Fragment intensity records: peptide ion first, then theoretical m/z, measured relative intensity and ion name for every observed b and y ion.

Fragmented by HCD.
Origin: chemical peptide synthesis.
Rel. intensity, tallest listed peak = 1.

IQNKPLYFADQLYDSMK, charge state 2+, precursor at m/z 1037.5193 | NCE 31
<peaks>
• 147.113   0.14 "y1+"
• 242.150   0.57 "b2+"
• 278.153   0.08 "y2+"
• 356.193   0.19 "b3+"
• 365.185   0.21 "y3+"
• 480.212   0.17 "y4+"
• 581.341   0.09 "b5+"
• 643.276   0.20 "y5+"
• 756.360   0.14 "y6+"
• 859.927   0.09 "y14++"
• 884.418   0.14 "y7+"
• 916.948   0.07 "y15++"
• 999.445   0.09 "y8+"
• 1070.482   0.19 "y9+"
• 1190.620   0.08 "b10+"
• 1217.551   0.26 "y10+"
• 1380.614   0.27 "y11+"
• 1493.698   0.08 "y12+"
• 1590.751   1.00 "y13+"
</peaks>

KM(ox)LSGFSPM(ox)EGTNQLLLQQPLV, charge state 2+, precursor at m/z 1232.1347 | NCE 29
<peaks>
• 231.170   0.20 "y2+"
• 276.138   0.03 "b2+"
• 328.223   1.00 "y3+"
• 389.222   0.07 "b3+"
• 456.282   0.30 "y4+"
• 476.254   0.05 "b4+"
• 533.275   0.03 "b5+"
• 584.340   0.11 "y5+"
• 680.344   0.18 "b6+"
• 697.424   0.07 "y6+"
• 767.376   0.32 "b7+"
• 770.842   0.12 "b14++"
• 827.384   0.24 "b15++"
• 883.926   0.19 "b16++"
• 940.468   0.14 "b17++"
• 1004.498   0.13 "b18++"
• 1011.464   0.04 "b9+"
• 1068.527   0.30 "b19++"
• 1117.053   0.06 "b20++"
• 1140.506   0.06 "b10+"
• 1173.595   0.04 "b21++"
• 1412.618   0.03 "b13+"
</peaks>

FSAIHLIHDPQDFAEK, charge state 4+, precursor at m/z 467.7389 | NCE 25
<peaks>
• 147.113   0.10 "y1+"
• 235.108   0.09 "b2+"
• 278.648   0.05 "b5++"
• 347.193   0.06 "y3+"
• 417.703   0.31 "y7++"
• 458.898   0.05 "b12+++"
• 483.909   0.11 "y12+++"
• 494.261   0.10 "y4+"
• 517.775   0.10 "b9++"
• 545.283   0.25 "y14+++"
• 574.293   1.00 "y15+++"
• 609.288   0.16 "y5+"
• 656.830   0.08 "y11++"
• 687.844   0.08 "b12++"
• 725.360   0.11 "y12++"
• 834.399   0.11 "y7+"
</peaks>

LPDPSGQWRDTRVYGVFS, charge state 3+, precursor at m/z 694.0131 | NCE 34
<peaks>
• 106.050   0.05 "y1+"
• 211.144   0.05 "b2+"
• 253.118   0.04 "y2+"
• 326.171   0.04 "b3+"
• 757.381   0.02 "y12++"
• 785.892   0.03 "y13++"
• 829.408   0.06 "y14++"
• 877.934   1.00 "y15++"
• 914.460   0.02 "b16++"
• 928.489   0.07 "y8+"
• 935.448   0.17 "y16++"
• 983.974   0.09 "y17++"
• 1043.516   0.02 "y9+"
</peaks>

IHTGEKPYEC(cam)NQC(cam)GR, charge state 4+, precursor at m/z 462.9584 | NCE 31
<peaks>
• 175.119   0.17 "y1+"
• 196.589   0.04 "y3++"
• 232.140   1.00 "y2+"
• 251.150   0.76 "b2+"
• 255.141   0.04 "b7+++"
• 260.618   0.02 "y4++"
• 269.635   0.01 "b5++"
• 333.682   0.03 "b6++"
• 352.198   0.14 "b3+"
• 382.208   0.01 "b7++"
• 392.171   0.90 "y3+"
• 409.219   0.06 "b4+"
• 443.868   0.02 "b11+++"
• 463.740   0.24 "b8++"
• 520.230   0.21 "y4+"
• 528.261   0.26 "b9++"
• 533.561   0.06 "y13+++"
• 538.262   0.15 "b5+"
• 608.277   0.13 "b10++"
• 634.273   0.05 "y5+"
• 656.282   0.03 "y10++"
• 665.298   0.08 "b11++"
• 666.357   0.05 "b6+"
• 720.803   0.03 "y11++"
• 729.328   0.01 "b12++"
• 1055.516   0.01 "b9+"
• 1183.462   0.01 "y9+"
</peaks>

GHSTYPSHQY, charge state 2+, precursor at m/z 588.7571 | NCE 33
<peaks>
• 195.088   1.00 "b2+"
• 282.120   0.20 "b3+"
• 498.220   0.20 "b9++"
• 631.283   0.52 "y5+"
• 895.394   0.11 "y7+"
• 982.427   0.29 "y8+"
</peaks>

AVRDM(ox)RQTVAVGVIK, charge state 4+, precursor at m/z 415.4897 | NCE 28
<peaks>
• 147.113   0.23 "y1+"
• 164.111   0.01 "b3++"
• 171.113   0.06 "b2+"
• 180.136   0.01 "y3++"
• 208.647   0.02 "y4++"
• 221.624   0.01 "b4++"
• 258.181   0.05 "y5++"
• 260.197   0.31 "y2+"
• 291.817   0.02 "b7+++"
• 293.700   0.01 "y6++"
• 295.142   0.01 "b5++"
• 325.499   0.09 "b8+++"
• 358.522   0.01 "b9+++"
• 359.265   0.05 "y3+"
• 373.192   0.02 "b6++"
• 416.287   0.78 "y4+"
• 434.231   0.01 "b12+++"
• 437.222   0.09 "b7++"
• 442.241   0.12 "b4+"
• 487.745   0.60 "b8++"
• 496.949   0.02 "y13+++"
• 515.355   0.23 "y5+"
• 529.971   0.02 "y14+++"
• 537.280   0.44 "b9++"
• 572.798   1.00 "b10++"
• 586.392   0.26 "y6+"
• 609.355   0.01 "y11++"
• 622.332   0.04 "b11++"
• 650.843   0.05 "b12++"
• 700.377   0.01 "b13++"
</peaks>

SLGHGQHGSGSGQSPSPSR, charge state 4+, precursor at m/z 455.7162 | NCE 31
<peaks>
• 175.119   0.11 "y1+"
• 180.106   0.09 "y3++"
• 201.123   0.07 "b2+"
• 262.151   0.05 "y2+"
• 272.148   0.53 "y5++"
• 315.664   0.07 "y6++"
• 359.204   0.68 "y3+"
• 446.236   0.42 "y4+"
• 459.712   0.08 "b10++"
• 503.228   0.16 "b11++"
• 531.739   0.32 "b12++"
• 543.289   1.00 "y5+"
• 595.768   0.32 "b13++"
• 639.284   0.15 "b14++"
• 717.343   0.07 "b7+"
</peaks>

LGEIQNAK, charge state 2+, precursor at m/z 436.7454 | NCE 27
<peaks>
• 147.113   0.19 "y1+"
• 171.113   0.27 "b2+"
• 218.150   0.05 "y2+"
• 300.155   0.15 "b3+"
• 332.193   0.09 "y3+"
• 460.251   0.17 "y4+"
• 573.336   0.27 "y5+"
• 702.378   0.30 "y6+"
• 759.400   1.00 "y7+"
</peaks>

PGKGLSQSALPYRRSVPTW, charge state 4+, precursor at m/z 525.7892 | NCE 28
<peaks>
• 155.081   0.02 "b2+"
• 205.097   0.30 "y1+"
• 227.145   0.04 "b5++"
• 270.661   0.04 "b6++"
• 283.176   0.06 "b3+"
• 306.145   0.02 "y2+"
• 334.690   0.10 "b7++"
• 340.198   0.03 "b4+"
• 378.206   0.05 "b8++"
• 403.198   0.04 "y3+"
• 413.725   0.03 "b9++"
• 453.282   0.08 "b5+"
• 470.267   0.03 "b10++"
• 502.266   0.01 "y4+"
• 504.620   0.02 "b14+++"
• 518.793   0.01 "b11++"
• 520.948   0.03 "y13+++"
• 533.630   0.01 "b15+++"
• 540.314   0.06 "b6+"
• 549.958   0.01 "y14+++"
• 566.653   0.03 "b16+++"
• 581.312   0.30 "y9++"
• 599.004   0.01 "b17+++"
• 632.687   0.15 "b18+++"
• 637.854   0.18 "y10++"
• 649.358   0.02 "y17+++"
• 668.366   0.35 "y18+++"
• 668.373   0.35 "b7+"
• 673.372   0.35 "y11++"
• 716.888   1.00 "y12++"
• 780.918   0.16 "y13++"
• 824.434   0.07 "y14++"
• 901.500   0.01 "y7+"
• 909.487   0.06 "y16++"
</peaks>

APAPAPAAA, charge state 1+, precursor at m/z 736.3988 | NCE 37
<peaks>
• 161.092   0.05 "y2+"
• 169.097   1.00 "b2+"
• 232.129   0.07 "y3+"
• 240.134   0.81 "b3+"
• 329.182   0.90 "y4+"
• 337.187   0.52 "b4+"
• 400.219   0.08 "y5+"
• 408.224   0.33 "b5+"
• 497.272   0.17 "y6+"
• 505.277   0.03 "b6+"
• 568.309   0.02 "y7+"
• 576.314   0.03 "b7+"
• 647.351   0.02 "b8+"
• 665.362   0.02 "y8+"
</peaks>

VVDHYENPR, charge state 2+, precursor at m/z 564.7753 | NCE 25
<peaks>
• 175.119   0.03 "y1+"
• 199.144   0.11 "b2+"
• 272.172   0.08 "y2+"
• 314.171   0.06 "b3+"
• 386.215   0.09 "y3+"
• 408.193   0.43 "y6++"
• 451.230   0.13 "b4+"
• 465.707   1.00 "y7++"
• 515.241   0.45 "y8++"
• 614.293   0.09 "b5+"
• 678.321   0.32 "y5+"
• 743.336   0.09 "b6+"
• 815.379   0.12 "y6+"
• 857.379   0.07 "b7+"
• 930.406   0.38 "y7+"
• 1029.475   0.01 "y8+"
</peaks>

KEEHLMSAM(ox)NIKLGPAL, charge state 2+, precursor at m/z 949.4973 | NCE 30
<peaks>
• 300.192   0.93 "y3+"
• 357.213   0.61 "y4+"
• 470.297   0.40 "y5+"
• 524.246   0.68 "b4+"
• 594.263   0.32 "b10++"
• 598.392   0.83 "y6+"
• 637.330   0.95 "b5+"
• 650.805   0.20 "b11++"
• 714.852   0.30 "b12++"
• 756.407   0.20 "y14++"
• 768.371   0.87 "b6+"
• 771.394   1.00 "b13++"
• 799.905   0.34 "b14++"
• 855.403   0.35 "b7+"
• 883.950   0.44 "b16++"
• 885.450   0.56 "y16++"
• 926.440   0.34 "b8+"
• 1130.624   0.40 "y11+"
• 1261.664   0.31 "y12+"
• 1300.602   0.33 "b11+"
• 1428.697   0.19 "b12+"
</peaks>

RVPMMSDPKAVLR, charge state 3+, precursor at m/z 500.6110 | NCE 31
<peaks>
• 175.119   0.05 "y1+"
• 256.177   0.03 "b2+"
• 288.203   0.02 "y2+"
• 293.705   0.04 "y5++"
• 308.159   0.01 "b5++"
• 342.232   1.00 "y6++"
• 351.675   0.01 "b6++"
• 353.230   0.01 "b3+"
• 387.271   0.04 "y3+"
• 399.745   0.01 "y7++"
• 443.261   0.01 "y8++"
• 458.309   0.32 "y4+"
• 484.270   0.07 "b4+"
• 508.781   0.01 "y9++"
• 557.281   0.01 "b10++"
• 574.302   0.01 "y10++"
• 586.404   0.12 "y5+"
• 606.815   0.01 "b11++"
• 615.311   0.02 "b5+"
• 622.828   0.01 "y11++"
• 672.362   0.01 "y12++"
• 683.456   0.05 "y6+"
• 702.343   0.01 "b6+"
• 798.483   0.01 "y7+"
• 817.370   0.50 "b7+"
• 885.515   0.01 "y8+"
</peaks>